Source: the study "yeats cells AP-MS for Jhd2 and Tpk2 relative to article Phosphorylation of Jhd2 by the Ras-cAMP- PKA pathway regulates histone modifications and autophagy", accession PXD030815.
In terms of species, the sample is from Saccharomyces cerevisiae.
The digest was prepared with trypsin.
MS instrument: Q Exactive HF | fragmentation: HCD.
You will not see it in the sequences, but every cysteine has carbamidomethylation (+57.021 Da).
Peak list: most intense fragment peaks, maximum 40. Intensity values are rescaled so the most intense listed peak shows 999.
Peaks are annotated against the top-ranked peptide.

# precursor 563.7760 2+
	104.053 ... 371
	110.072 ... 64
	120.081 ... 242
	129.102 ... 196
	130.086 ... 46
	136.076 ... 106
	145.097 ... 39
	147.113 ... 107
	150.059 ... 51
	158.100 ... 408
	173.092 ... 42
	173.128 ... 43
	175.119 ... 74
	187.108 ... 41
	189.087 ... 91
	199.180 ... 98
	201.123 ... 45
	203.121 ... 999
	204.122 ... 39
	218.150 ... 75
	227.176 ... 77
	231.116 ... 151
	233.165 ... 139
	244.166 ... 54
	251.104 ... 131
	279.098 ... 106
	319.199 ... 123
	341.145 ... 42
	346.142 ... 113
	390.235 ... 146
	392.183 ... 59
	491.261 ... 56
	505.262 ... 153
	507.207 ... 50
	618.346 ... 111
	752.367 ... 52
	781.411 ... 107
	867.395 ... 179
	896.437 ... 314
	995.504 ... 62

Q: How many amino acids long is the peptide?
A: A total of 10 residues.

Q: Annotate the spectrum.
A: {"imm M": 104.053, "y1-H2O": 129.102, "y1-NH3": 130.086, "imm Y": 136.076, "internal AT-CO": 145.097, "y1": 147.113, "internal AT": 173.092, "y2-NH3": 201.123, "a2": 203.121, "y2": 218.150, "b2": 231.116, "internal DY-CO": 251.104, "internal DY": 279.098, "y3": 319.199, "b3": 346.142, "y4": 390.235, "internal DYI": 392.183, "y5": 505.262, "internal DYID": 507.207, "y6": 618.346, "y7": 781.411, "y8": 896.437, "y9": 995.504}

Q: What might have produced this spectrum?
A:
  MVDYIDATAK (prob. 99%)

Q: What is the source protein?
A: ATP-dependent 6-phosphofructokinase subunit alpha (PFK1, P16861), residues 378 to 387.

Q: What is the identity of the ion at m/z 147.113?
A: m/z 147.113 represents y1, namely the last residue (K), charge 1+.

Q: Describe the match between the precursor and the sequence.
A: Calculated m/z: 563.7761; error: -0.1 ppm.

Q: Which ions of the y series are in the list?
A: y1, y2, y3, y4, y5, y6, y7, y8 and y9.